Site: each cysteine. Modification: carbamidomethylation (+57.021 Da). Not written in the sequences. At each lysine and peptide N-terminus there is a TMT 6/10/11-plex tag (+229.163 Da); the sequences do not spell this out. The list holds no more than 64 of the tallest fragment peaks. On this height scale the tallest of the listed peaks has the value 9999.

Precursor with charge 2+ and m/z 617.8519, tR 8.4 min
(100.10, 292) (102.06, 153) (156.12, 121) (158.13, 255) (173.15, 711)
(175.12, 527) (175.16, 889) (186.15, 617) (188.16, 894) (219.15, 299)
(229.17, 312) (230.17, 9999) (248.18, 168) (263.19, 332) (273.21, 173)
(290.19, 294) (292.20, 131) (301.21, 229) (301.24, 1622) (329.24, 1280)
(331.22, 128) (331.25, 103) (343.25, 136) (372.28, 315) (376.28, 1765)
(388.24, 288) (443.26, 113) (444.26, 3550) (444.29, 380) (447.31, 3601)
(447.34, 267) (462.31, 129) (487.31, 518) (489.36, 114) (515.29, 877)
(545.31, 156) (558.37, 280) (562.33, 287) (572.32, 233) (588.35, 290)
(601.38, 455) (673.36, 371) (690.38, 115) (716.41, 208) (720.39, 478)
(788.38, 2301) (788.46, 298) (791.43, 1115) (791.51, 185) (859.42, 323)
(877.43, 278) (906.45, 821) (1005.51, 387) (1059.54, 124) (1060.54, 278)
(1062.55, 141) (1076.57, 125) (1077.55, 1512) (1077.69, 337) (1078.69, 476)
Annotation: 301.24 a1, 329.24 b1, 376.28 y1, 444.26 b2, 447.31 y2, 487.31 a3, 515.29 b3, 545.31 y3-NH3, 562.33 y3, 673.36 b5, 720.39 y5, 788.38 b6, 791.43 y6, 859.42 b7, 906.45 y7
Call: VDATGDAK, 0.98
PTMs: only the fixed ones
Molecular formula: C47[13C]8H93N11[15N]2O18
Monoisotopic mass: 1233.6971 Da
Precursor error: -6.3 ppm
Matched intensity: 44%
Bond coverage: 6 of 7
Protein match: High mobility group nucleosomal-binding domain 2 (hmgn2, Q3B732)
Residues: 69-76
Taxon: Danio rerio

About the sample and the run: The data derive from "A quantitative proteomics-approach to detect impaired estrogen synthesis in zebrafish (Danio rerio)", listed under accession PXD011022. The sample was taken from Danio rerio. Experimental condition: material: testis; time: 21 days exposure. Digested with trypsin. Spectra were acquired on Q Exactive.